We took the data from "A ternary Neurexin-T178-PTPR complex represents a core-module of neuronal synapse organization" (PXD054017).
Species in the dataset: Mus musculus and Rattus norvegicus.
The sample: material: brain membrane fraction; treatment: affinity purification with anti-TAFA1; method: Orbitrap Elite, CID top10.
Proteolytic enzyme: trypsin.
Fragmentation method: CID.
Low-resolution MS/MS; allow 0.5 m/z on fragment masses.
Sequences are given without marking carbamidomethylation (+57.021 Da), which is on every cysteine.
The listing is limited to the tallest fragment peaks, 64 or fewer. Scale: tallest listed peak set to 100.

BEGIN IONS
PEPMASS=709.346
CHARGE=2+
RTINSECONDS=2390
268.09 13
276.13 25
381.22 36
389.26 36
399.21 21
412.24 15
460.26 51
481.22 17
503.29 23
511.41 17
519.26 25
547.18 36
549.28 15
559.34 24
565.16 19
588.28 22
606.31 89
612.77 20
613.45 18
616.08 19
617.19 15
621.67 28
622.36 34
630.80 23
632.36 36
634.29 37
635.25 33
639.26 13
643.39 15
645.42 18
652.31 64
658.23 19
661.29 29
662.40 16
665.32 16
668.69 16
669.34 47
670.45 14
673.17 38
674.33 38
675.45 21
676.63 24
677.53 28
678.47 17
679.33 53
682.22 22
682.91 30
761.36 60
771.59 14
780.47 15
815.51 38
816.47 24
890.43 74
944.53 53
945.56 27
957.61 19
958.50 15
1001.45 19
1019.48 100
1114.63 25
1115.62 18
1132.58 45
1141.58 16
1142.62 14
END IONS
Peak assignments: y2 +TR 276.13, y3 +L 389.26, y4 +N 503.29, y5 +E 632.36, y6 +E 761.36, y7 +E 890.43, y8 +E 1019.48, y9 +L 1132.58, y10²⁺ +K 630.80, b3 +[Formyl]-EKL 399.21, b2-H2O 268.09, b5-H2O 639.26, b3-H2O or y6²⁺ 381.22, y8-H2O or a8 1001.45
Likeliest peptide: [Formyl]-EKLEEEENLTR
How sure: 90%
Could also be: none in contention
PTMs: formylation on the N-terminus
Elemental formula: C58H96N16O25
Calculated mass: 1416.6733 Da
Explained intensity: 28%
Bond coverage: 9 of 10
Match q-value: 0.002
Order not fixed by the main ion series: T10-R11